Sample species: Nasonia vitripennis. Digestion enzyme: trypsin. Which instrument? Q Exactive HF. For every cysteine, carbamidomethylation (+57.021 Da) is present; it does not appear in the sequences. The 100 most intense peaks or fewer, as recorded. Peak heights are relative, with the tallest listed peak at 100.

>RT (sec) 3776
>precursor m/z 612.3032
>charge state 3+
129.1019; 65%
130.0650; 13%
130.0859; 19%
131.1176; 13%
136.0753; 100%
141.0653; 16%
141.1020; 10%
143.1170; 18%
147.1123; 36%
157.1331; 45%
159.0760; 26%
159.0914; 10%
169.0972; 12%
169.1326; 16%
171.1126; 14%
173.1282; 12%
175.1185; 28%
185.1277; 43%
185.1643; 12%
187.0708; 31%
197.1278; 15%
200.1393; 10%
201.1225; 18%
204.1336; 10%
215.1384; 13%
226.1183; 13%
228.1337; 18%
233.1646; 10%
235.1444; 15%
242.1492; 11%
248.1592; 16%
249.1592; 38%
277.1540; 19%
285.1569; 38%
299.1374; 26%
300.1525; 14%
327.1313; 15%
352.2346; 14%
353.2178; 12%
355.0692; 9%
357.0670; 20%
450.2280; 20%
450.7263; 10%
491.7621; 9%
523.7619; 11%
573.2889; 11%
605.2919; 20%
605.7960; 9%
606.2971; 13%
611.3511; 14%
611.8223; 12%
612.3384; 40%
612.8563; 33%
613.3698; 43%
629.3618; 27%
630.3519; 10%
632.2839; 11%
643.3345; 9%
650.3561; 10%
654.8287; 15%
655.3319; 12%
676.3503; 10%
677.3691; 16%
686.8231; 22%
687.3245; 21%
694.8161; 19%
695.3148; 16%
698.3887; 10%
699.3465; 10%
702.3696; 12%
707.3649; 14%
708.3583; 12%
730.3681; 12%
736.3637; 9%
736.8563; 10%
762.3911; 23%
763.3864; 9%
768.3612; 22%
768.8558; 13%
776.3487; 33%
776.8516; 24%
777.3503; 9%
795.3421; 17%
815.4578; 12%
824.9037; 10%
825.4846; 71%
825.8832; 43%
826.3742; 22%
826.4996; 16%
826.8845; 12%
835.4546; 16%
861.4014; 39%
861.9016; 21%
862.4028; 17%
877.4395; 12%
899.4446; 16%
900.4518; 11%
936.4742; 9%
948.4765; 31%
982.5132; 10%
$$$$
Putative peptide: IAVYTCAVDITQTETK + a sodium ion in place of a proton (+21.982 Da) (site open) (highly likely, 90%)
From protein: T-complex protein 1 subunit theta (100116313, A0A7M7J578) | Protein's organism: Nasonia vitripennis | Neutral mass: 1833.888 Da
Fragment matches:
  147.11 y(1)
  248.16 y(2)
  694.82 y(12)^2
  776.35 y(13)^2
  825.88 y(14)^2
  861.40 y(15)^2
  185.13 b(2)
  129.10 y(1)-H2O
  130.09 y(1)-NH3
  157.13 a(2)
  136.08 Imm-Y
  695.31 y(12)^2 iso1
  776.85 y(13)^2 iso1
  777.35 y(13)^2 iso2
  861.90 y(15)^2 iso1
  862.40 y(15)^2 iso2